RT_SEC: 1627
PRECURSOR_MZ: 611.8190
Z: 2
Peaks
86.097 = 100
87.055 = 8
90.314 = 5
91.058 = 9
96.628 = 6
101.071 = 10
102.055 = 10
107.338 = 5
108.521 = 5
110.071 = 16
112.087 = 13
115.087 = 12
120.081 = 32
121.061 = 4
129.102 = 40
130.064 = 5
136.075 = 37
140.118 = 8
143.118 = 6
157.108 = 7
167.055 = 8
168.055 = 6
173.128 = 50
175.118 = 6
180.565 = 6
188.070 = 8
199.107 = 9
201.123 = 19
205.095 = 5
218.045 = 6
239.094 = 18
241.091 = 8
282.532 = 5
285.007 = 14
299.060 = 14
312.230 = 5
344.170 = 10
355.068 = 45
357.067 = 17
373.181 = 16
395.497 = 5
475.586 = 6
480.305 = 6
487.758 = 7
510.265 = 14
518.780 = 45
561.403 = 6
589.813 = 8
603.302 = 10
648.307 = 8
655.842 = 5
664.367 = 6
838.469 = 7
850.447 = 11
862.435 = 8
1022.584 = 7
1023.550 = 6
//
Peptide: RTDAGFTLRW [probable]
Mods: none
Calculated mass: 1221.6255 Da
Mass error: -1.6 ppm
Bond coverage: 4 of 9
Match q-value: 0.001
From protein: Vinculin (VCL, P18206)
Stretches of unproven order: R1-D3, A4-F6, T7-L8
Identified fragments: 86.10 L/I immonium | 112.09 R-NH3 immonium | 120.08 F immonium | 205.10 y1 | 344.17 y2-NH3 | 373.18 b3 | 603.30 parent-NH3(2+) | 648.31 b6 | 850.45 y7 | 862.44 b8

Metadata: The sample is from Homo sapiens. Conditions of this sample: material: kidney tumour tissue; clinical group: renal cell carcinoma; extract: HLA class I immunopeptides (W6/32 immunoprecipitation); fraction: 6. Prep note: protease digestion skipped. The instrument in this experiment was Q Exactive HF.